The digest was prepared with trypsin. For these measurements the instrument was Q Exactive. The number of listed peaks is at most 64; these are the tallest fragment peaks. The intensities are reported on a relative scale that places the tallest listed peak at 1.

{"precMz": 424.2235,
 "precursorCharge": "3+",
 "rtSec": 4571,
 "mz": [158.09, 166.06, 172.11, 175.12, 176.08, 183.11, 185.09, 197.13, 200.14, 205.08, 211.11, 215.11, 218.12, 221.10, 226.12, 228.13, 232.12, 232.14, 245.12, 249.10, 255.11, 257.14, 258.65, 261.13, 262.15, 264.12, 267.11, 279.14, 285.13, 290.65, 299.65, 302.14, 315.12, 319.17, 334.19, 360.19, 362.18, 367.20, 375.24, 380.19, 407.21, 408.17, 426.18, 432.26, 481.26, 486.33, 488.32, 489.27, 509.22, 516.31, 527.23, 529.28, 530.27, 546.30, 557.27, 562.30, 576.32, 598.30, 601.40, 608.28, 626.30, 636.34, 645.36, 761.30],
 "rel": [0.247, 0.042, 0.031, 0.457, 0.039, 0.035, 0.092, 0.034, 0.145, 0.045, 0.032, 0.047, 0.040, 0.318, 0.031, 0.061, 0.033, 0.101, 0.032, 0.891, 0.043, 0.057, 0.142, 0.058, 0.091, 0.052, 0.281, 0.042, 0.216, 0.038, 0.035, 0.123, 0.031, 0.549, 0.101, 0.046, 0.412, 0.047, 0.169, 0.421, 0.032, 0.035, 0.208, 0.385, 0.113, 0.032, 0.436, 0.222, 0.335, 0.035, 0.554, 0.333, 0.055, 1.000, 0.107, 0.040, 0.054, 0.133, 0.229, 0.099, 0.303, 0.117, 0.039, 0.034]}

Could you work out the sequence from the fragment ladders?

The 3+ precursor at m/z 424.2235 corresponds to a neutral mass of 1269.649 Da.

y-ion series, C-terminus onward, starting at 19.018 (water plus a proton):
y1 175.12: +156.10 = R
y2 232.14: +57.02 = G
y3 319.17: +87.03 = S
y4 432.26: +113.09 = L/I
y5 546.30: +114.04 = N
y6 645.36: +99.06 = V
Last y ion to MH+: 625.30 = a gap of unknown composition

b ladder, starting at 1.007 for a proton, read from the N-terminus:
b2 267.11: +266.10 = possibly E + H
b3 380.19: +113.08 = L/I
b4 527.23: +147.04 = M(+15.99)
b5 626.30: +99.07 = V

Result: [266.10]LM(+15.99)VVNLSGR, incomplete where a mass is shown. L is written for L/I.

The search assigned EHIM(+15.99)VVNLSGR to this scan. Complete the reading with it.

EH accounts for the 266.10 gap (calc. 266.102).
Its calculated mass is 1269.650 Da, and the precursor gives 1269.649.

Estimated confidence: 99%
Annotation: 158.09 y1-NH3; 175.12 y1; 200.14 internal NL-CO; 215.11 y2-NH3; 228.13 internal NL; 232.14 y2; 249.10 b2-H2O; 255.11 b4-H2O(2+); 261.13 internal IM(+15.99); 264.12 b4(2+); 267.11 b2; 302.14 y3-NH3; 319.17 y3; 360.19 internal IM(+15.99)V; 362.18 b3-H2O; 380.19 b3; 432.26 y4; 509.22 b4-H2O; 527.23 b4; 529.28 y5-NH3; 546.30 y5; 562.30 y10-H2O(2+); 598.30 a5; 608.28 b5-H2O; 626.30 b5; 645.36 y6